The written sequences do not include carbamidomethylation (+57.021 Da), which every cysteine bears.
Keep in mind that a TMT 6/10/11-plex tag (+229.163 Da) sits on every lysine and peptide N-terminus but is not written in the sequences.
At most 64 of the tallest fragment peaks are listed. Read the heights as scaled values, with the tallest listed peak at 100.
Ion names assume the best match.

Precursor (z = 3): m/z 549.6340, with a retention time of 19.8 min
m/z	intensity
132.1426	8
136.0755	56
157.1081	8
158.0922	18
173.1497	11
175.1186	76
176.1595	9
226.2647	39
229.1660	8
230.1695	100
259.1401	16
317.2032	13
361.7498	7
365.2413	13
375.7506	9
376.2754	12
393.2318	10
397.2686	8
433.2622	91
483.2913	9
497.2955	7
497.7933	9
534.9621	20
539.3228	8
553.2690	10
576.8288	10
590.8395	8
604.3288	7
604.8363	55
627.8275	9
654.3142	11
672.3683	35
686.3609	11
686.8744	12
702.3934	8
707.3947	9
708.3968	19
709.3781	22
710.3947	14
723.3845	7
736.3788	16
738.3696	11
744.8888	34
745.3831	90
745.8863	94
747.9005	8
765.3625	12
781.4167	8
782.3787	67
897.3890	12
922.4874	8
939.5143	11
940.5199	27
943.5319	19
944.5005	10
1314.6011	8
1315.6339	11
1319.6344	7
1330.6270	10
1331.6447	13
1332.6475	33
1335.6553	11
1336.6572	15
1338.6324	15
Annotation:
- 230.1695: intact tag
- 433.2622: b(3)^2+
- 175.1186: y(1)
- 782.3787: y(7)
- 136.0755: immonium Y
- 604.8363: b(7)^2+
- 158.0922: y(1)-NH3
- 259.1401: y(2)-NH3
- 365.2413: a(1)
- 765.3625: y(7)-NH3
- 897.3890: y(8)
- 654.3142: y(6)
- 686.3609: b(8)^2+
- 393.2318: b(1)
- 553.2690: y(5)
- 627.8275: y(9)^2+
- 375.7506: b(2)^2+
- 157.1081: y(1)-H2O
- 702.3934: internal KDQT
- 497.2955: b(4)^2+
Putative peptide: YKDQTGGYTR (confidence 0.99)
Modifications: only the fixed ones
Theoretical neutral mass: 1645.8830 Da
Intensity explained: 44%
Bond coverage: 8 of 9
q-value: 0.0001
From protein: Large ribosomal subunit protein bL17m (MRPL17, Q9NRX2)
Species: Homo sapiens
Stretches of unproven order: none

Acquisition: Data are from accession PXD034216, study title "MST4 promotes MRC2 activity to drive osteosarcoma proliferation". Sampled organism(s): Homo sapiens. Recorded for this sample: strain: SaOS-2; material: osteosarcoma cells; tmt mix: MST4 overexpression and empty vector control, three replicates each. Digested with trypsin. MS2 spectra: HCD, acquired on Orbitrap Fusion.